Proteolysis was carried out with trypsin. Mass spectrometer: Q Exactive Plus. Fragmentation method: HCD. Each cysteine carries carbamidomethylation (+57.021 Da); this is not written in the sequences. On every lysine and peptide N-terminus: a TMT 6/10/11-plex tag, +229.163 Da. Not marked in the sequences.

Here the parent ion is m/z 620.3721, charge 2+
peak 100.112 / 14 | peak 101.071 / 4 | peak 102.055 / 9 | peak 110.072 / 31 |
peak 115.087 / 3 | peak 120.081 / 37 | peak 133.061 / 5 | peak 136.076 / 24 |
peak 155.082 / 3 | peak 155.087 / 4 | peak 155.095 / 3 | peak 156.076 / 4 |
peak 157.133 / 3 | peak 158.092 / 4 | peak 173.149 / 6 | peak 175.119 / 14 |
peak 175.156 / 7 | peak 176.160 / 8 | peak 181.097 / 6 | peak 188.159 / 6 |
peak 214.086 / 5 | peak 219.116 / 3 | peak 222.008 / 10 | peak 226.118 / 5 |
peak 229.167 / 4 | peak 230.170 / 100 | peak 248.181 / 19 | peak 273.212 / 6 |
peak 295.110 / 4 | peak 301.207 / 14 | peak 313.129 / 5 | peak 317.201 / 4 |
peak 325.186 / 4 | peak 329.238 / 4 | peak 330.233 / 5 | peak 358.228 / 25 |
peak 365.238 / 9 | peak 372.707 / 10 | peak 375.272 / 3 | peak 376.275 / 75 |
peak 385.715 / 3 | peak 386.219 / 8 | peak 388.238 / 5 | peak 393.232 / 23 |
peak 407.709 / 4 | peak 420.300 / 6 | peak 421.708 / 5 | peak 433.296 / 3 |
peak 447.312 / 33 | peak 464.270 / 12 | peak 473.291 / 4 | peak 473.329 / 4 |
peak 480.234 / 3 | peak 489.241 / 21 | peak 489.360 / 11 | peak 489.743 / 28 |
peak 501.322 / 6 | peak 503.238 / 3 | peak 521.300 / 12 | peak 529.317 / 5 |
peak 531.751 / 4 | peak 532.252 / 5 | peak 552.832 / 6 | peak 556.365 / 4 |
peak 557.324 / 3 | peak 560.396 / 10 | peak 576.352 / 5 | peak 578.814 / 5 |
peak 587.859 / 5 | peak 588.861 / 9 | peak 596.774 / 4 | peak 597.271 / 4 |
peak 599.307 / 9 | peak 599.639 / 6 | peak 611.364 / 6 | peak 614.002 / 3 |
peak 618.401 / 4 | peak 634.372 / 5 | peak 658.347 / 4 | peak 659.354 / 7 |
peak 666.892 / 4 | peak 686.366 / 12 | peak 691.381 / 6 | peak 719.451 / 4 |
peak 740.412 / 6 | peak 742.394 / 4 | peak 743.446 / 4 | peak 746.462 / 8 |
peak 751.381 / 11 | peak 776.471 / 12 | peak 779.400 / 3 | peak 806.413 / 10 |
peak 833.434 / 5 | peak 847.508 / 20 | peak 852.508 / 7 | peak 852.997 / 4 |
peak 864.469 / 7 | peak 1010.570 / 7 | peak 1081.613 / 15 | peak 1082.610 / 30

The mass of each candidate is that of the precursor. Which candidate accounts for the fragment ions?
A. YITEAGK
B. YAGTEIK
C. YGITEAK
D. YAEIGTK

Candidate B: YAGTEIK. Ion matches (b and y): 5 for A, 10 for B, 6 for C and 6 for D.

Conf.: high, 99%
Matched peaks:
* 376.275 = y1 +K
* 489.360 = y2 +I
* 618.401 = y3 +E
* 719.451 = y4 +T
* 776.471 = y5 +G
* 847.508 = y6 +A
* 393.232 = b1 +Y
* 464.270 = b2 +A
* 751.381 = b5 +GTE
* 864.469 = b6 +I
* 365.238 = a1
* 611.364 = prec-H2O²⁺
* 102.055 = immonium E
* 136.076 = immonium Y
* 230.170 = cleaved tag